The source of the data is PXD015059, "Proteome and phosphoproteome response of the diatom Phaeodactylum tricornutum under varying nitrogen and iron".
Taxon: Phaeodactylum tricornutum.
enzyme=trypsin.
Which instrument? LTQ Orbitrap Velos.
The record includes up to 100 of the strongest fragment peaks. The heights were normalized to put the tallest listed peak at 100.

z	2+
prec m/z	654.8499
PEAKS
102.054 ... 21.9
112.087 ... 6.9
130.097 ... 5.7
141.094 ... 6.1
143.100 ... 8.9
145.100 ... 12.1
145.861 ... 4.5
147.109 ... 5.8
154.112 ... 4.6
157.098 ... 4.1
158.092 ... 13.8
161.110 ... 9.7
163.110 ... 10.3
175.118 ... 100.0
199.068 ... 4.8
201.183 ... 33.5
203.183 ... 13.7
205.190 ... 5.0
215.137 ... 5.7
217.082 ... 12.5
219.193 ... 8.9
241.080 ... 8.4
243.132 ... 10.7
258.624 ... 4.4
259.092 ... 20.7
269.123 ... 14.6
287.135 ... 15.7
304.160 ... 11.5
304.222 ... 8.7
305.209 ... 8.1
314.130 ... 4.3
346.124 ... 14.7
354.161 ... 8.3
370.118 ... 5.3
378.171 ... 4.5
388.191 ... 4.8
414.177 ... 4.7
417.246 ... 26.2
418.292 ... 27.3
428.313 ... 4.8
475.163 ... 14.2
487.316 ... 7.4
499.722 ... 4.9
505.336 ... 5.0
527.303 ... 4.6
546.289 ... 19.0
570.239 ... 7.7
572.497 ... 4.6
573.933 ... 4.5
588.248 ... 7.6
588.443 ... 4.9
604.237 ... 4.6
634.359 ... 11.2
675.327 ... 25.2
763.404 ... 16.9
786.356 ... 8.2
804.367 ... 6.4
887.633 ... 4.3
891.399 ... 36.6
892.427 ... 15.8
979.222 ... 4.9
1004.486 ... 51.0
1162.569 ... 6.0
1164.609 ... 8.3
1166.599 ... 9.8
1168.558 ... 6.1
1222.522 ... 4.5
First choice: [iTRAQ8plex]-LSEEEIER [confident]
Chemical formula: C48[13C]7H93N14[15N]O21; Calculated monoisotopic mass: 1307.6876 Da; Precursor mass error: -1.8 ppm; Intensity explained: 56%; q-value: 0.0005; Neutral mass: 1307.685 Da
Explained peaks: 102.054 imm. E, 112.087 imm. R-NH3, 158.092 y1-NH3, 175.118 y1, 215.137 EI-CO internal, 217.082 SE internal, 241.080 EE-H2O internal, 243.132 EI internal, 259.092 EE internal, 287.135 y2-NH3, 304.160 y2, 305.209 whole tag, 346.124 SEE internal, 417.246 y3, 418.292 b1, 475.163 SEEE internal, 487.316 b2-H2O, 505.336 b2, 546.289 y4, 634.359 b3, 675.327 y5, 763.404 b4, 786.356 y6-H2O, 804.367 y6, 891.399 y7